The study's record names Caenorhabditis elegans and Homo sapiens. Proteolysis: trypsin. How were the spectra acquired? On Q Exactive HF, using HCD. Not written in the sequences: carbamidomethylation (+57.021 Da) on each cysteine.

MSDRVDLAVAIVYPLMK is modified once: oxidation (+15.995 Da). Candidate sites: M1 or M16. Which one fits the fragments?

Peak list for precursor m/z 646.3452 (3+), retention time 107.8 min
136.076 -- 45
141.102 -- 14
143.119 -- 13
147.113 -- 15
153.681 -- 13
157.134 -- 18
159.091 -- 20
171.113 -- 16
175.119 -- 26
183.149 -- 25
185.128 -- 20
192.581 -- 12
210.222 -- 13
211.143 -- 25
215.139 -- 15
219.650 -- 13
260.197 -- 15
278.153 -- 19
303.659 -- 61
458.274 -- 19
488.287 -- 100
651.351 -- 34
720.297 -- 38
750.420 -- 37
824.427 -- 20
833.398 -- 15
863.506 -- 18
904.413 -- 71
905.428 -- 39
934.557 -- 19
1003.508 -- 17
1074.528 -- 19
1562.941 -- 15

The location is M1: M(ox)SDRVDLAVAIVYPLMK. ion(s): y(4) at 488.287, b(6) at 720.297 and b(8) at 904.413 | fits: M1 | does not fit: M16.

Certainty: 99%
Fragment annotation:
y(4) 488.287
b(8) 904.413
imm Y 136.076
b(6) 720.297
y(6) 750.420
y(5) 651.351
PL-28 internal 183.149
PL internal 211.143
LA internal 185.128
b(10) 1074.528
y(2) 278.153
y(8) 934.557
y(7) 863.506
LA-28 internal 157.134
AV internal 171.113
y(1) 147.113
AV-28 internal 143.119